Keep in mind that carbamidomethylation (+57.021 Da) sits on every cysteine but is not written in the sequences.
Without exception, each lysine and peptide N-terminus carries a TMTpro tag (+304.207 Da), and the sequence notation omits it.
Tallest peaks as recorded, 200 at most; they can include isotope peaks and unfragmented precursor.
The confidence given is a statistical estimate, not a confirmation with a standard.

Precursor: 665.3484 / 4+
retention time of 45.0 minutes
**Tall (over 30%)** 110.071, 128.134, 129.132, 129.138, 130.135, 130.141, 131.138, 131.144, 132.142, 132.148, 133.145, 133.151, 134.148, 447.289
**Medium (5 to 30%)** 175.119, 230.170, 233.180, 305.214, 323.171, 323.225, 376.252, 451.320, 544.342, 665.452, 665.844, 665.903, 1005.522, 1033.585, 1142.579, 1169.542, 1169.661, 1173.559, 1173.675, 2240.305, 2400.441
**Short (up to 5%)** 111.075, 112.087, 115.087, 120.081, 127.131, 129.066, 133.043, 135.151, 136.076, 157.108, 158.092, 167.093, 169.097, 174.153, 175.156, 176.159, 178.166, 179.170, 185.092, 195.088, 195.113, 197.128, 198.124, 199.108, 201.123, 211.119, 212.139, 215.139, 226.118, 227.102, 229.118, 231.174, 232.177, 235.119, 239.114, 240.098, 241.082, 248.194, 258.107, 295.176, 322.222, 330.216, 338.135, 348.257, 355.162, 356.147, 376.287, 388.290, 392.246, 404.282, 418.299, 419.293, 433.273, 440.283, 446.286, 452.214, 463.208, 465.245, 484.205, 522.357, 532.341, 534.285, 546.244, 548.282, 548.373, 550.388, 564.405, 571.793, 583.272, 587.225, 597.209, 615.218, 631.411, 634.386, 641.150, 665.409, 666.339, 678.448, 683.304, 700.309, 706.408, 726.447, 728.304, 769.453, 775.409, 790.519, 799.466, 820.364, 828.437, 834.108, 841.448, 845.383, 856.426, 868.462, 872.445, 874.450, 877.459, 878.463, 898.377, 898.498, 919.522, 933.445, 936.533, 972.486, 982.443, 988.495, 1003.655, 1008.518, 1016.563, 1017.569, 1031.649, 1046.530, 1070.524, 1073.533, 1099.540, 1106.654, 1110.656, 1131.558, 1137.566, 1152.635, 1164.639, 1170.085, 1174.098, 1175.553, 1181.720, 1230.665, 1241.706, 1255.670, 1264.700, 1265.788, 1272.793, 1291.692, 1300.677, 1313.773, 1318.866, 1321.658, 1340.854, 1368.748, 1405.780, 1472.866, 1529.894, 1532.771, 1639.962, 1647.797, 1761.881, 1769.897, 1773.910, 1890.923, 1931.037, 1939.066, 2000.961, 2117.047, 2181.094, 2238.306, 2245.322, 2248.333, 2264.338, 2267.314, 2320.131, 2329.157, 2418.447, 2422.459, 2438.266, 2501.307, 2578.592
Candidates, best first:
  AAPPQELDCTTHPEEQVK (99%)
PTMs: only the fixed ones
Elemental formula: C102[13C]14H186N26[15N]4O38S
Error: +1.1 ppm
Explained intensity: 79%
Protein: Regulator of steroidogenic factor-1 (Q9JIK3)
Stretches of unproven order: P4-Q5, C9-H12
Matched peaks:
110.071	H immonium
111.075	H immonium iso1
127.131	reporter ion
128.134	reporter ion
129.132	reporter ion
129.138	reporter ion
130.135	reporter ion
130.141	reporter ion
131.138	reporter ion
131.144	reporter ion
132.142	reporter ion
132.148	reporter ion
133.043	C(cam) immonium
133.145	reporter ion
133.151	reporter ion
134.148	reporter ion
135.151	reporter ion
169.097	int. AP
195.113	int. PP
198.124	int. PQ-CO
199.108	int. PE-CO
201.123	int. LD-CO
211.119	int. TH-CO
226.118	int. PQ
227.102	int. PE
229.118	int. LD
235.119	int. HP
239.114	int. TH
240.098	int. QE-H2O
258.107	int. QE
305.214	intact tag
323.171	int. PPQ
338.135	int. PEE-H2O
348.257	a1
355.162	int. PQE
356.147	int. PEE
376.252	b1
419.293	a2
447.289	b2
451.320	y1
452.214	int. PPQE
484.205	int. PEEQ
544.342	b3
550.388	y2
583.272	int. PQELD
678.448	y3
769.453	b5
898.498	b6
936.533	y5
1016.563	y6-NH3
1033.585	y6
1152.635	y7-H2O
1532.771	y10
1647.797	y11
2000.961	y14-NH3

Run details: The analysed material came from Rattus norvegicus. Experimental condition: material: hippocampus; time: aged (70 weeks old at start); tmt mix: ethanol gavage and water gavage rats; fraction: 13. The enzyme used for digestion was trypsin. Mass spectrometer: Q Exactive HF.